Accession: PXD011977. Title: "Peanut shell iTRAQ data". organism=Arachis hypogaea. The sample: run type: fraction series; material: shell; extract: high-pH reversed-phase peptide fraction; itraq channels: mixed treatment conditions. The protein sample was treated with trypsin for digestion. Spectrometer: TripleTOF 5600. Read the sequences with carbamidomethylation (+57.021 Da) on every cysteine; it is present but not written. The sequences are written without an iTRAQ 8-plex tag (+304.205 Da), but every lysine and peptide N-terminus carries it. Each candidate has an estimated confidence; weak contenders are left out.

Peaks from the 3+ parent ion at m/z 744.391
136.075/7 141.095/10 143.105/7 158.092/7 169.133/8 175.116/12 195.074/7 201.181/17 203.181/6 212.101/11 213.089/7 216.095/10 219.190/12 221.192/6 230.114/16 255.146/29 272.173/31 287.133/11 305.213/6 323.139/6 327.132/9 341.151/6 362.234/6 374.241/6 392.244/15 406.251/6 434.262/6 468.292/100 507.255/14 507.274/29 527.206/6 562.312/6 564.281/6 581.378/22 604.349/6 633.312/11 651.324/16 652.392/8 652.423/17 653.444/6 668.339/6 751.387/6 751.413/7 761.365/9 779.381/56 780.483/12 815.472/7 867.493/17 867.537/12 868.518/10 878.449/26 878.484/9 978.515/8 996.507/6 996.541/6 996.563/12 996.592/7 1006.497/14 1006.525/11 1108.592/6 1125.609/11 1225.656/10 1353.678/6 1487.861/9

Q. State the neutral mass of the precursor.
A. Mass (neutral) 2230.151 Da, computed as (m/z − 1.00728) × 3.

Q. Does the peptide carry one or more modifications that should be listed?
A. Yes; deamidation on N2.

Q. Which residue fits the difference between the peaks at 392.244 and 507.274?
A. It works out to 115.030, which fits asparagine (N) with deamidation (residue mass 115.027).

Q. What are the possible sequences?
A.
1) SN[Deamidated]GSQVQTQESQAIPVPR [99%]

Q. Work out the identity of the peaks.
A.
mz,ion
158.092,y1-NH3
175.116,y1
212.101,internal QT-H2O
230.114,internal QT
255.146,y2-NH3
272.173,y2
287.133,internal SQA
305.213,tag ion
392.244,b1
434.262,y8++
468.292,y4
507.274,b2
581.378,y5
633.312,b4-H2O
651.324,b4
652.423,y6
751.387,a5
761.365,b5-H2O
779.381,b5
780.483,y7
867.493,y8
878.449,b6
978.515,a7
996.541,y9
1006.497,b7
1225.656,y11

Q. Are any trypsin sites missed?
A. No missed sites.